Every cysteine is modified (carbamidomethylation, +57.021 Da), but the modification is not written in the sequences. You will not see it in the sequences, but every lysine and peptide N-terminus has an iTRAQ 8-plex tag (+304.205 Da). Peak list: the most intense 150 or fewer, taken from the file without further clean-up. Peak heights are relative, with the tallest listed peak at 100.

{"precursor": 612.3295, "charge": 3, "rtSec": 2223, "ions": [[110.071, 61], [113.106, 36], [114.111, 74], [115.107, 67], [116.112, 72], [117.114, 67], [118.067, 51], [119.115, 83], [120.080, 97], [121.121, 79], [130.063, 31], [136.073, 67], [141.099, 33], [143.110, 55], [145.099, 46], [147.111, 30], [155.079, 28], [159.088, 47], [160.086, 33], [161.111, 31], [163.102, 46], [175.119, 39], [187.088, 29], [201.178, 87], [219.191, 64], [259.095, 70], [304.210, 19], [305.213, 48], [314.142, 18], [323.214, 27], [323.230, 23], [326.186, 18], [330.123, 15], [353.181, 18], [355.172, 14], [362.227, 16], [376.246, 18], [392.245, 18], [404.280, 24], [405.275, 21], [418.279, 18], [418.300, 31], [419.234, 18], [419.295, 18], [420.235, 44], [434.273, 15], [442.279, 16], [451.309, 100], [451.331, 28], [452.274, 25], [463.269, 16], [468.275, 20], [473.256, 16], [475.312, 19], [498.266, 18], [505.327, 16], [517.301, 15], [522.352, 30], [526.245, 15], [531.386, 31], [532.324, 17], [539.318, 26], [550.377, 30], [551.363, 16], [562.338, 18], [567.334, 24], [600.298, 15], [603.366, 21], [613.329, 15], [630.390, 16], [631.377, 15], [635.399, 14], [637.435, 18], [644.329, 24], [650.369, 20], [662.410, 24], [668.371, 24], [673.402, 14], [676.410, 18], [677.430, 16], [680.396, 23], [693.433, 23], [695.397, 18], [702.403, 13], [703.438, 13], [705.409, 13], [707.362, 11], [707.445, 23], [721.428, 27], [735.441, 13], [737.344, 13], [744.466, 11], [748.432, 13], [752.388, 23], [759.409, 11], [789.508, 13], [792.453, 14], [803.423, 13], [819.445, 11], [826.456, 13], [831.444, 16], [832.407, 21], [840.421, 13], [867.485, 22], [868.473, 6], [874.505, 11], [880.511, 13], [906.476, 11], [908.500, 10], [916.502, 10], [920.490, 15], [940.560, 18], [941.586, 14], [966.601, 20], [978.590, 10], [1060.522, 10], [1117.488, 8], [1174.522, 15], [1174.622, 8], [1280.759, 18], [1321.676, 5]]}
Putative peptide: no reliable match

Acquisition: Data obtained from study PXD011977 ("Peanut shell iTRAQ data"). The sample was taken from Arachis hypogaea. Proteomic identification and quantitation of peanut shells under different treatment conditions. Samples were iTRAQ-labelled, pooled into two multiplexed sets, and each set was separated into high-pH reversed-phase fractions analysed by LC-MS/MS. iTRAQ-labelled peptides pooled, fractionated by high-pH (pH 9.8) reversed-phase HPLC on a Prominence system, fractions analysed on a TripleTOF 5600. Experimental condition: run type: fraction series; material: shell; extract: high-pH reversed-phase peptide fraction; itraq channels: mixed treatment conditions. Proteins were proteolysed with trypsin. Instrument: TripleTOF 5600.